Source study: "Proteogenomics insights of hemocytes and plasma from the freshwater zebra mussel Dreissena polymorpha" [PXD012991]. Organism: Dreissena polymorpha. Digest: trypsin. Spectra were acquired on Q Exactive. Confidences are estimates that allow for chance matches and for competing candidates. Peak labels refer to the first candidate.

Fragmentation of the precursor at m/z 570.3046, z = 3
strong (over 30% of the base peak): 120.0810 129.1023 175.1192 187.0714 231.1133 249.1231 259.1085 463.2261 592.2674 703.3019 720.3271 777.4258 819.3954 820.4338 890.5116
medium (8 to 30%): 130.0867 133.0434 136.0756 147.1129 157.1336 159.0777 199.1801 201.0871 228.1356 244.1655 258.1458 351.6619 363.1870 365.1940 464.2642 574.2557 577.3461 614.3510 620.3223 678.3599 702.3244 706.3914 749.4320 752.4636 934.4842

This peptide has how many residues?
Number of residues: 16.

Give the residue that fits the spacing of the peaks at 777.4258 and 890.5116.
Delta = 113.0858; match: leucine or isoleucine (L/I) (residue mass 113.0841).

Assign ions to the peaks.
720.3271 y6, 777.4258 b8, 463.2261 y4, 592.2674 y5, 129.1023 a2, 819.3954 y7, 890.5116 b9, 703.3019 y6-17, 175.1192 y1, 365.1940 b4, 464.2642 b5, 706.3914 b7, 351.6619 y6-18^2, 228.1356 b3, 749.4320 a8, 577.3461 b6, 201.0871 internal EA, 574.2557 y5-18

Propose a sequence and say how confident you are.
VGAHVLEAIVQESNSR (0.99)

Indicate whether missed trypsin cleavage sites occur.
No, none.

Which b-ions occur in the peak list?
b3, b4, b5, b6, b7, b8 and b9.

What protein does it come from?
Uncharacterized protein (DPMN_177718, A0A9D4EDT3), residues 676 to 691.

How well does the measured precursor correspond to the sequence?
The computed m/z is 570.3041; the error is therefore +0.9 ppm.